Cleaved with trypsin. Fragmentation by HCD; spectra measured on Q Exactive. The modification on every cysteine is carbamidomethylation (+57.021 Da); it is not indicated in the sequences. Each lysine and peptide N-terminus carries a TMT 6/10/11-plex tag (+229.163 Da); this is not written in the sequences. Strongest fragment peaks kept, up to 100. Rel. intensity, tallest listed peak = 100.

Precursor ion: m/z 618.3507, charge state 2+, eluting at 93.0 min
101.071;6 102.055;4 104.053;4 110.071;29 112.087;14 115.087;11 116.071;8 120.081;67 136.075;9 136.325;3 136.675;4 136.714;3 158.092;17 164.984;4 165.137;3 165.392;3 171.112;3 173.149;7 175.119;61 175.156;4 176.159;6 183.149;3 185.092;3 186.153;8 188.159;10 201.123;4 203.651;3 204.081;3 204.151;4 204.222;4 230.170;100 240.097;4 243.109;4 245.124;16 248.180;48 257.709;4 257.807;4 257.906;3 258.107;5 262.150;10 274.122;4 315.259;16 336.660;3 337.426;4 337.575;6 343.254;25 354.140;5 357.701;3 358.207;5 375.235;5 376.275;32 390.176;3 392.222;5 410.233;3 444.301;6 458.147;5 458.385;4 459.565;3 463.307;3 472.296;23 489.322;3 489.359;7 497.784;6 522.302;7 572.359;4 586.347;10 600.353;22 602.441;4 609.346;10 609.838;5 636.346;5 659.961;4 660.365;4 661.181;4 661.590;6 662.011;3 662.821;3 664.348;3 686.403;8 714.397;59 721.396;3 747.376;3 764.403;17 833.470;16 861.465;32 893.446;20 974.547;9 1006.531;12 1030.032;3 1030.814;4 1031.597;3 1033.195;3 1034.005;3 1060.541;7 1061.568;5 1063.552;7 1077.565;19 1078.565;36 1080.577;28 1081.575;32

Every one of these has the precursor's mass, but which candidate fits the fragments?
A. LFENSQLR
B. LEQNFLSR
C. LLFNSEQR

It's B: LEQNFLSR. b and y ions matched to peaks: 4 for A, 13 for B and 4 for C.

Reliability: almost certain
Marked peaks:
101.071  immonium Q
102.055  immonium E
112.087  immonium R-NH3
120.081  immonium F
158.092  y1-NH3
175.119  y1
201.123  int LS
230.170  tag ion
240.097  int EQ-H2O
243.109  int QN
245.124  y2-NH3
258.107  int EQ
262.150  y2
315.259  a1
343.254  b1
358.207  y3-NH3
375.235  y3
390.176  int QNF
444.301  a2
472.296  b2
522.302  y4
572.359  a3
600.353  b3
609.346  precursor-H2O²⁺
609.838  precursor-NH3²⁺
636.346  y5
686.403  a4
714.397  b4
747.376  y6-NH3
764.403  y6
833.470  a5
861.465  b5
893.446  y7
974.547  b6